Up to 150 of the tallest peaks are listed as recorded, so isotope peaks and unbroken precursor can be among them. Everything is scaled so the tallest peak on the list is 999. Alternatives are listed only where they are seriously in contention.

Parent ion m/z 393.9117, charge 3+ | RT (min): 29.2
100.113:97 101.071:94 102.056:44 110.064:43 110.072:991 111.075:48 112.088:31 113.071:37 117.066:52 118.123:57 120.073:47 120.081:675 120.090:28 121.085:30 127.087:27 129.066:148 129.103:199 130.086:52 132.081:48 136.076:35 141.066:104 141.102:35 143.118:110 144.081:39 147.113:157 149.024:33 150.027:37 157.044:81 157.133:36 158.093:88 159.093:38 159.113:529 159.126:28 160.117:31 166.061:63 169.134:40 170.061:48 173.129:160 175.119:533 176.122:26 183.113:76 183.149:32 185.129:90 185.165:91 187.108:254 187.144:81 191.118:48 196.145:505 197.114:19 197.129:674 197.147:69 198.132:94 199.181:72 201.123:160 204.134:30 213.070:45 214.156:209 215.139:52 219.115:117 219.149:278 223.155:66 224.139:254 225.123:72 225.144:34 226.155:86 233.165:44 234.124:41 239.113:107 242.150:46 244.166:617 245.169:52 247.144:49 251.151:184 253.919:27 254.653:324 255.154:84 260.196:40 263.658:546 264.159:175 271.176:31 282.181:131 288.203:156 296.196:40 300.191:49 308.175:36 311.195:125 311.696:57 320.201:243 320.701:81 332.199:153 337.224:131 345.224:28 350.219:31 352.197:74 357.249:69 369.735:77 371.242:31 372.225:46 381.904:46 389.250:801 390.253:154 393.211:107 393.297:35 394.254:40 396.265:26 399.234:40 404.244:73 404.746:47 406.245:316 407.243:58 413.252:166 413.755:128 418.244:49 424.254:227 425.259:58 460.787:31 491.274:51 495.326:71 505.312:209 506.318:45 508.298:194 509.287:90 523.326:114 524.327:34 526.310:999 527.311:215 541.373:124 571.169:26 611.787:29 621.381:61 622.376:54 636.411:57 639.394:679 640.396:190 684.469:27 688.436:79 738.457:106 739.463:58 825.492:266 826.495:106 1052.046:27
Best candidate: QLLSVLHTLR (high, 99%)
Mods: none | Calculated mass: 1178.7135 Da | Mass error: -0.2 ppm | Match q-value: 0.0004 | Measured neutral mass: 1178.713 Da | Residues whose order the peaks leave open: Q1-L2
Assignments: 101.07 (a1); 110.07 (imm. H); 111.08 (imm. H M+1); 112.09 (imm. R-NH3); 158.09 (y1-NH3); 159.11 (internal SV-CO); 160.12 (internal SV-CO M+1); 173.13 (internal LS-CO); 175.12 (y1); 176.12 (y1 M+1); 183.11 (internal LS-H2O); 187.11 (internal SV); 187.14 (internal TL-CO); 197.13 (internal TL-H2O); 198.13 (internal TL-H2O M+1); 201.12 (internal LS); 214.16 (a2); 215.14 (internal TL); 223.16 (internal LH-CO); 224.14 (b2-H2O); 225.12 (b2-NH3); 225.14 (b2-H2O M+1); 239.11 (internal HT); 242.15 (b2); 251.15 (internal LH); 254.65 (y4-H2O²⁺); 255.15 (y4-H2O²⁺ M+1); 263.66 (y4²⁺); 264.16 (y4²⁺ M+1); 271.18 (y2-NH3); 282.18 (internal LSV-H2O); 288.20 (y2); 300.19 (internal LSV); 311.20 (y5-H2O²⁺); 311.70 (y5-H2O²⁺ M+1); 320.20 (y5²⁺); 320.70 (y5²⁺ M+1); 337.22 (b3-H2O); 350.22 (internal VLH); 352.20 (internal LHT); 369.74 (y6²⁺); 371.24 (y3-H2O); 372.23 (y3-NH3); 389.25 (y3); 390.25 (y3 M+1); 404.24 (y7-H2O²⁺); 404.75 (y7-H2O²⁺ M+1); 413.25 (y7²⁺); 413.76 (y7²⁺ M+1); 424.25 (b4-H2O); 425.26 (b4-H2O M+1); 460.79 (y8-H2O²⁺); 508.30 (y4-H2O); 509.29 (y4-NH3); 523.33 (b5-H2O); 524.33 (b5-H2O M+1); 526.31 (y4); 527.31 (y4 M+1); 621.38 (y5-H2O); 636.41 (b6-H2O); 639.39 (y5); 640.40 (y5 M+1); 738.46 (y6); 739.46 (y6 M+1); 825.49 (y7); 826.50 (y7 M+1)

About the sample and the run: The sample comes from Methylomonas sp. Experimental condition: strain: DH-1; material: cells; medium: nitrate mineral salts medium with 20% methane. enzyme=trypsin. Spectra from Q Exactive Plus, fragmentation method HCD.